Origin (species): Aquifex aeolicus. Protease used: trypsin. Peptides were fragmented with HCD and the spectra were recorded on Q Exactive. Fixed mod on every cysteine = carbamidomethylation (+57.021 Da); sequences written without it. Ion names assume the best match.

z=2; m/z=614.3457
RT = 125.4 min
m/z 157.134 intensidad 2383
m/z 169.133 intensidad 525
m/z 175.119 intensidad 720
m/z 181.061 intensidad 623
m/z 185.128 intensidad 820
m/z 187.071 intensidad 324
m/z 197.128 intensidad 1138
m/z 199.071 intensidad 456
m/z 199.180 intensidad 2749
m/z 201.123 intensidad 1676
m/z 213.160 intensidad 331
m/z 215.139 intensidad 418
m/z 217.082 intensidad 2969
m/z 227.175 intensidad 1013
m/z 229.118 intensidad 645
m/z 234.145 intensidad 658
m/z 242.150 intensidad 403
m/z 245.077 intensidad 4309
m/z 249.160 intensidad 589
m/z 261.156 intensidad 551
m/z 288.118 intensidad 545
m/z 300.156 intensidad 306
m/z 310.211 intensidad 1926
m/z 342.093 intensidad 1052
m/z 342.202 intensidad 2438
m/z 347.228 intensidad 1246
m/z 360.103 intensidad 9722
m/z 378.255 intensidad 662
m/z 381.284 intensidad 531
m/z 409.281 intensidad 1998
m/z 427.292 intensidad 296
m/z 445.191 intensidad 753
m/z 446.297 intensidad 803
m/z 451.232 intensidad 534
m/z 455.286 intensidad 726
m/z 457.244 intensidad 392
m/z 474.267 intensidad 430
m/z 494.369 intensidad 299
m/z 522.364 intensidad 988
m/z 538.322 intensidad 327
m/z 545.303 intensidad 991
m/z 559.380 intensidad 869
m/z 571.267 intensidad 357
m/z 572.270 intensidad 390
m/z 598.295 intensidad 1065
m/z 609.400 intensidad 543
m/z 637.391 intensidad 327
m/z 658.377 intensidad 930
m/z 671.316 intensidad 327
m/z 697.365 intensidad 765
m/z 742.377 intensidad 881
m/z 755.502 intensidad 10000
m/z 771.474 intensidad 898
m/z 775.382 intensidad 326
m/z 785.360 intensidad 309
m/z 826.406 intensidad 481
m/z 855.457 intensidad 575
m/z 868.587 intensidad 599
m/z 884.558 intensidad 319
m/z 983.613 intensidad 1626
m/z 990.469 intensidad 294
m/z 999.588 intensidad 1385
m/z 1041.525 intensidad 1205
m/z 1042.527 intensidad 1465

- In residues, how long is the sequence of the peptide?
  Residues: 11.

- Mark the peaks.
  234.145 y2 +SK, 347.228 y3 +L, 446.297 y4 +V, 559.380 y5 +L, 755.502 y7 +PV, 378.255 y7(2+), 868.587 y8 +I, 983.613 y9 +D, 245.077 b2 +DE, 360.103 b3 +D, 342.093 b3-H2O, 217.082 a2, 169.133 internal PV-CO, 197.128 internal PV, 201.123 internal LS, 213.160 internal VL, 229.118 internal DI, 310.211 internal IPV, 409.281 internal PVLV, 522.364 internal PVLVL, 609.400 internal PVLVLS

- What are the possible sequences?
  DEDIPVLVLSK (99%)
Probable co-eluting peptide: AIGEIGLDFYK/2 at m/z 613.33, with 185.128 b2, 242.150 b3, 457.244 y3, 572.270 y4, 742.377 y6, 855.457 y7, 1041.525 y9